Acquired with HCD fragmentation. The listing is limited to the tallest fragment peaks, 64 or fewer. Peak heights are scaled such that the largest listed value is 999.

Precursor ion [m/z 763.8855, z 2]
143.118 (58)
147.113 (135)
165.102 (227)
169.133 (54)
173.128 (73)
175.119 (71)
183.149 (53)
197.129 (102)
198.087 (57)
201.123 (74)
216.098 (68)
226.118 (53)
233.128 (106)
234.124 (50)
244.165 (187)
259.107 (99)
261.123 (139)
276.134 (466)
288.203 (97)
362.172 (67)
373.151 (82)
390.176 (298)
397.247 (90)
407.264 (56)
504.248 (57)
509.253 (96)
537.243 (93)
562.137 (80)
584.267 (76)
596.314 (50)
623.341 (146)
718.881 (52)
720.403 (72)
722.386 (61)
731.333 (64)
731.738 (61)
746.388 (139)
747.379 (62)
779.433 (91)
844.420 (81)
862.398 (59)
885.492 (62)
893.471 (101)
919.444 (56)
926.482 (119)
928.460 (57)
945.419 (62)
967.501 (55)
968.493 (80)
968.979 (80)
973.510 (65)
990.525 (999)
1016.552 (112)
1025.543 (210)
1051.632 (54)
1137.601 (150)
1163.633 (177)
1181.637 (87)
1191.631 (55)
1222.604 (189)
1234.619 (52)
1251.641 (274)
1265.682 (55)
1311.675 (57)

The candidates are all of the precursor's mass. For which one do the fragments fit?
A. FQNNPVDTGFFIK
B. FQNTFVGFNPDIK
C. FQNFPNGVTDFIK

The answer is C.

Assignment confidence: 99%
Peaks accounted for: 147.11 = y1, 173.13 = internal VT-CO, 201.12 = internal VT, 259.11 = b2-NH3, 276.13 = b2, 373.15 = b3-NH3, 390.18 = b3, 407.26 = y3, 509.25 = a4, 537.24 = b4, 584.27 = internal PNGVTD, 623.34 = y5, 779.43 = y7, 893.47 = y8, 973.51 = y9-NH3, 990.53 = y9, 1137.60 = y10, 1234.62 = y11-NH3, 1251.64 = y11